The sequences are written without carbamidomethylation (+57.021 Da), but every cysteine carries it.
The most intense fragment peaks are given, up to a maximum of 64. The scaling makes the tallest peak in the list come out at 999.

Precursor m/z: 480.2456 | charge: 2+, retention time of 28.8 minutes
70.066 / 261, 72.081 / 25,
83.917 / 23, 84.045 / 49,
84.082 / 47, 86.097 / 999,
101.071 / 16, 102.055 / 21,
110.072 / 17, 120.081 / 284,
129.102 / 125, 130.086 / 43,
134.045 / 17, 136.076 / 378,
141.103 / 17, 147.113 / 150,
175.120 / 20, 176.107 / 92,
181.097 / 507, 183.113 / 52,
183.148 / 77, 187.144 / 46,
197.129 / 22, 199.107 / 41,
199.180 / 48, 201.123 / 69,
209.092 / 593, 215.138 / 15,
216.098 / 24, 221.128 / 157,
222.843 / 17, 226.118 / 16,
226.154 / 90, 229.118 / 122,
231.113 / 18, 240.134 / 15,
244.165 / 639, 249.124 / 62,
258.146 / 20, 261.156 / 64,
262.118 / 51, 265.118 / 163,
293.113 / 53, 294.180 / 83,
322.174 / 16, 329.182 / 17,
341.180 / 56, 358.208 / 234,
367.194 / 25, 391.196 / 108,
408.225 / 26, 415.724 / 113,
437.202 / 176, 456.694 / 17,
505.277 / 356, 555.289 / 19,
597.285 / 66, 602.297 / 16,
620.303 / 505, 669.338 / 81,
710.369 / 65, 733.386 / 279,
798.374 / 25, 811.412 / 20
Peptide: EPLDFNPK, probability 99%
Formula: C44H66N10O14 | Intensity explained: 68%
Identified fragments: 147.113 = y1, 244.165 = y2, 358.208 = y3, 505.277 = y4, 620.303 = y5, 733.386 = y6, 367.194 = y6²⁺, 415.724 = y7²⁺, 129.102 = y1-H2O, 130.086 = y1-NH3, 226.154 = y2-H2O, 341.180 = y3-NH3, 602.297 = y5-H2O, 209.092 = b2-H2O, 322.174 = b3-H2O, 437.202 = b4-H2O, 102.055 = a1, 199.107 = a2, 201.123 = LD-CO internal, 229.118 = LD internal, 262.118 = FN internal, 70.066 = P immonium, 84.045 = E-H2O immonium, 84.082 = K-NH3 immonium, 86.097 = L/I immonium, 120.081 = F immonium
Looks chimeric with: YENFFNK (2+), giving 261.156 = y2, 293.113 = b2, 408.225 = y3, 555.289 = y4, 669.338 = y5, 798.374 = y6

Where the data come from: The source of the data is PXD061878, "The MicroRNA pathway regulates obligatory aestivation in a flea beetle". The sample was sourced from Psylliodes chrysocephalus. Conditions of this sample: material: whole body, adult females (pool of 4). Proteolytic enzyme: trypsin. Acquisition details: instrument Q Exactive, fragmentation HCD.